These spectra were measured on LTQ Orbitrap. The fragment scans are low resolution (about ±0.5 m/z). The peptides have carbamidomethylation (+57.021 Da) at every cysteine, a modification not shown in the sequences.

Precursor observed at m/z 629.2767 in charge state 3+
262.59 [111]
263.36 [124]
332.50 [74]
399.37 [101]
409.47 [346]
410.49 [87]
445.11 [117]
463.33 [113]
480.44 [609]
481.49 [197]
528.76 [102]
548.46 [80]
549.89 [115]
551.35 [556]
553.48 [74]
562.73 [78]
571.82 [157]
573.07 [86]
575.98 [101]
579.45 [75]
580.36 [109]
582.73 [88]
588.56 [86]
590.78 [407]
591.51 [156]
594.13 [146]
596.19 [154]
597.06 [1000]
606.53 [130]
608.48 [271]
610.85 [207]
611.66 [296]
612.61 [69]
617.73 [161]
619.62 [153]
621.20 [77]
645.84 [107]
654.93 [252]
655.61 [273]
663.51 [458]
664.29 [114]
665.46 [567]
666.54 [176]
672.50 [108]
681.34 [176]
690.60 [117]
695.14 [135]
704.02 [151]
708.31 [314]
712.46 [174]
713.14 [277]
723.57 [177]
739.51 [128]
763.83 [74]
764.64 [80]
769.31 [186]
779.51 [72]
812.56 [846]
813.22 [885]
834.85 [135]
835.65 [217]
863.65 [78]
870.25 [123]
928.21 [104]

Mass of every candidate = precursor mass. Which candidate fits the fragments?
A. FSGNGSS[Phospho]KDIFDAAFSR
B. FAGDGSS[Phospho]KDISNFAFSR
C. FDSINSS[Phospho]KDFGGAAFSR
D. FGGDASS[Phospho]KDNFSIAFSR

C
How many b and y ions match? 14 for A, 10 for B, 19 for C and 8 for D.

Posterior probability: 90%
Could also be: FDSINS[Phospho]SKDFGGAAFSR, probability 10%
What each peak is for the first candidate:
409.47  y3
551.35  y5
608.48  y6
665.46  y7
655.61  y12^2
712.46  y13^2
769.31  y14^2
870.25  y16^2
463.33  b4
739.51  b14^2
813.22  b15^2
606.53  y12-98^2
663.51  y13-98^2
590.78  b11-98^2
619.62  b12-98^2
654.93  b13-98^2
690.60  b14-98^2
480.44  y4 or b8^2
611.66  b10^2 or y11^2
812.56  y8 or y15^2
597.06  p-98^3
410.49  y3 13C
666.54  y7 13C